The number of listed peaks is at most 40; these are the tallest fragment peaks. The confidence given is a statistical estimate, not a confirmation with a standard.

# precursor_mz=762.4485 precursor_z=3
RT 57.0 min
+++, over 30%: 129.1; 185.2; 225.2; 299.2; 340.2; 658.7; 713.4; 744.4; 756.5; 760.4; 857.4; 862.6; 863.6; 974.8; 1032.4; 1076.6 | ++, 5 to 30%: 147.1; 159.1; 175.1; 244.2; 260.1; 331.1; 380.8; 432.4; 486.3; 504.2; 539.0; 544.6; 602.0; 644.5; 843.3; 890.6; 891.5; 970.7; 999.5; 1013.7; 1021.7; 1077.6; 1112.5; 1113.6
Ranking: {"VIHRDIKPENLLLGLQGELK": "high"}
Chemical formula: C103H177N29O29
Calculated mass: 2284.3267 Da
Precursor error: -1.3 ppm
Intensity explained: 38%
Cleavages seen: 8 of 19
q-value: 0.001
Precursor neutral mass: 2284.324 Da
Residues whose order the peaks leave open: V1-R4, D5-K7, P8-N10, G14-E18
Annotated peaks: y1 147.1, y2 260.1, y7 744.4, y8 857.4, y9 970.7, y16++ 890.6, b7 862.6, b10++ 602.0, b11++ 658.7, b18++ 1013.7, y1-H2O 129.1, a2 185.2, precursor-H2O+++ 756.5, b7 M+1 863.6

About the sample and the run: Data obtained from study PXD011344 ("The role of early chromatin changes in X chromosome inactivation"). Sample source (organism): Mus musculus. Nuclear extracts, anti-FLAG M2 magnetic bead IP, on-bead trypsin/LysC digestion, C18 StageTip desalting; nano-LC on 50 cm C18 column, 100 min gradient, Orbitrap Fusion with HCD fragmentation and ion trap MS2; label-free quantification. enzyme=trypsin. Instrument: Orbitrap Fusion (fragmentation by HCD). Expect fragment mass errors of up to 0.5 m/z.